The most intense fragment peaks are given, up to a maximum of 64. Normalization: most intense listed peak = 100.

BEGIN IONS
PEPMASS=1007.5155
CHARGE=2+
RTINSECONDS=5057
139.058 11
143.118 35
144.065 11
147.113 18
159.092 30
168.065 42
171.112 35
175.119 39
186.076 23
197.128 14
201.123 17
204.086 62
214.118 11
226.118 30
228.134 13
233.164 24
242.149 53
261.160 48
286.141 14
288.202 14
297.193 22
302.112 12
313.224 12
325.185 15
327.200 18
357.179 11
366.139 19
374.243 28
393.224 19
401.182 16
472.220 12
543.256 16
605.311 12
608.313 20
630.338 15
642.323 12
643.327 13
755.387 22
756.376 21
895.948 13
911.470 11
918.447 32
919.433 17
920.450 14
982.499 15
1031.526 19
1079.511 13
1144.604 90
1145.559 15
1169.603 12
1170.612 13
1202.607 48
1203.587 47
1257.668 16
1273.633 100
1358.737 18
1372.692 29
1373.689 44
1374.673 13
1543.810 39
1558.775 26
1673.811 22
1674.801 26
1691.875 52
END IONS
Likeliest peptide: GIAVDWVAGNLYFTNAFR
Confidence: firm, 99%
Intensity explained: 43% | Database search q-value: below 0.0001 | Protein: Low-density lipoprotein receptor-related protein 2 (LRP2, F1N6H1) | Organism: Bos taurus | Observed mass: 2013.016 Da
Fragment annotation:
* 175.119 = y1
* 393.224 = y3
* 608.313 = y5
* 755.387 = y6
* 918.447 = y7
* 1031.526 = y8
* 1145.559 = y9
* 1202.607 = y10
* 1273.633 = y11
* 1372.692 = y12
* 1558.775 = y13
* 1673.811 = y14
* 171.112 = b2
* 242.149 = b3
* 642.323 = b6
* 1674.801 = b16-H2O
* 143.118 = a2
* 228.134 = internal-VAG
* 286.141 = internal-AVD
* 401.182 = internal-VDW
* 472.220 = internal-AVDW
* 159.092 = imm W
* 1373.689 = y12 M+1

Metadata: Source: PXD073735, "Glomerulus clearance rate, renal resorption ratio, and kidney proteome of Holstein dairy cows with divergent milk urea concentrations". The material is from Bos taurus. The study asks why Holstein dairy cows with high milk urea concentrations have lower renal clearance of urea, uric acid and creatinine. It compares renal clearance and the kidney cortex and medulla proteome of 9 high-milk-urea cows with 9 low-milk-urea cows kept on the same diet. Sample details: strain: German Holstein; material: kidney cortex and medulla; medium: total mixed ration, 15% crude protein. Digested with trypsin. Mass spectrometer: Q Exactive HF.